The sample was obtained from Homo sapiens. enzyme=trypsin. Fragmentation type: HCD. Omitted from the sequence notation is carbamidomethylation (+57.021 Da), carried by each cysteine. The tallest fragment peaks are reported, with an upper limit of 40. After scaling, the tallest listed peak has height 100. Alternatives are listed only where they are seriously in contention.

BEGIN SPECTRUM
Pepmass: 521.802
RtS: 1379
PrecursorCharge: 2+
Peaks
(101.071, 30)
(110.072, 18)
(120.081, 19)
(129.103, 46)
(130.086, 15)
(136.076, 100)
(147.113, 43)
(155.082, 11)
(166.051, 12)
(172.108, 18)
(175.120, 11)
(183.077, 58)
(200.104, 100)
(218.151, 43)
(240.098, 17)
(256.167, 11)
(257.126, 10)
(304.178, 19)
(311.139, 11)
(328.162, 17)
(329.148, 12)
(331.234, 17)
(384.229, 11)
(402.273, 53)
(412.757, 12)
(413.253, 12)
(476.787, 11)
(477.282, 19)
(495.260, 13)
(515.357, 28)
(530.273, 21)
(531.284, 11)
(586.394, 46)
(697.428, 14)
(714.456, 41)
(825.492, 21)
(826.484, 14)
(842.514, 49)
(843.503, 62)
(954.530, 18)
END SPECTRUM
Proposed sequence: AQQ(deam)QAIALAK
Posterior probability: 60%
Close rivals: AQQQAIALAK at M+1 (prob. 30%)
Organism: Homo sapiens; Precursor neutral mass: 1041.589 Da
Fragment ions under the best match:
147.113 y1
218.151 y2
331.234 y3
402.273 y4
515.357 y5
586.394 y6
714.456 y7
843.503 y8
200.104 b2
329.148 b3
129.103 y1-18
130.086 y1-17
697.428 y7-17
954.530 y9-17
183.077 b2-17
311.139 b3-18
172.108 a2
256.167 internal-AIA
101.071 imm. Q